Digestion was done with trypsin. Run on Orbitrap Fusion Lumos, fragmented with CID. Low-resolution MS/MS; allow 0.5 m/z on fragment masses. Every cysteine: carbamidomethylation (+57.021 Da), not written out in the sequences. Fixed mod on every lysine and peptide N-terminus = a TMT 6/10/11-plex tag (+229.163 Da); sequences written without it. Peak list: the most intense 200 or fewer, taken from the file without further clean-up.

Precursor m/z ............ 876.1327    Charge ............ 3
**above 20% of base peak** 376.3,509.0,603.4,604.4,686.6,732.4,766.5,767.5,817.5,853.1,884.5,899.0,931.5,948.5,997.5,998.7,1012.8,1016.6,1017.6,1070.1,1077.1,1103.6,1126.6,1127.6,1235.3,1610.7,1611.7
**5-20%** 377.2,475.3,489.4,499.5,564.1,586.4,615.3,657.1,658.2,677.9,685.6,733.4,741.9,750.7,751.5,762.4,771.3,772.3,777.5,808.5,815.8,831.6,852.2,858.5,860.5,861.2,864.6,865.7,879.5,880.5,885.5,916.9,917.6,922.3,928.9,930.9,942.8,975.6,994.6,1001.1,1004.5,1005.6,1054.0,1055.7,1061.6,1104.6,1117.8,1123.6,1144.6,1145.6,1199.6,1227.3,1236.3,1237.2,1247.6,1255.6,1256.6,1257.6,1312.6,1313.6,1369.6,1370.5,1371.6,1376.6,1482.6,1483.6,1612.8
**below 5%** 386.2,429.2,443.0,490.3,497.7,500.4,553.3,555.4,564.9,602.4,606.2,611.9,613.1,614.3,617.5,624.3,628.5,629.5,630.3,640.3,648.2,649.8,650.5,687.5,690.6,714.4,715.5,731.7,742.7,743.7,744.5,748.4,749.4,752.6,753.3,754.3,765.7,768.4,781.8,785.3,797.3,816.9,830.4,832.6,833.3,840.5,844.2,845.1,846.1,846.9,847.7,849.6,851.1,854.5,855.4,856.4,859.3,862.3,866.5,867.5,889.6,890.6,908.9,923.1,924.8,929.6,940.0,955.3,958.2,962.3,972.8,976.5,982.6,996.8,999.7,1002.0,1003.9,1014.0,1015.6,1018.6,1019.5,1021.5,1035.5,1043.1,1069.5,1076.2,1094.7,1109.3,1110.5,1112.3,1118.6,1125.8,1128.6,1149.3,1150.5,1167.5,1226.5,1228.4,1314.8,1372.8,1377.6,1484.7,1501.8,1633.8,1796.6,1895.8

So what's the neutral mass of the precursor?
2625.376 Da, calculated as (m/z − 1.00728) × 3.

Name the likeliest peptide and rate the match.
YCSMLIEEGGLQHLYNIK
Reliability: 99%

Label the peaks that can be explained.
- 376.3: y1
- 377.2: y1 iso1
- 489.4: y2
- 490.3: y2 iso1
- 509.0: y6++
- 553.3: b2
- 586.4: y3-NH3
- 603.4: y3
- 640.3: b3
- 658.2: y9++
- 685.6: b10++
- 686.6: y10++
- 741.9: b11++ or y11-H2O++
- 750.7: y11++
- 753.3: b4-H2O
- 766.5: y4
- 767.5: y4 iso1
- 771.3: b4
- 772.3: b4 iso1
- 865.7: b13-H2O++
- 879.5: y5
- 884.5: b5
- 930.9: b14++
- 997.5: b6
- 1012.8: b15++
- 1016.6: y6
- 1017.6: y6 iso1
- 1117.8: y17++
- 1126.6: b7
- 1127.6: b7 iso1
- 1144.6: y7
- 1145.6: y7 iso1
- 1255.6: b8
- 1256.6: b8 iso1
- 1312.6: b9
- 1313.6: b9 iso1
- 1369.6: b10
- 1482.6: b11
- 1483.6: b11 iso1
- 1610.7: b12

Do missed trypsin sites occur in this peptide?
Zero missed sites.

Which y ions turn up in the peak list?
y1, y2, y3, y4, y5, y6, y7, y9, y10, y11 and y17.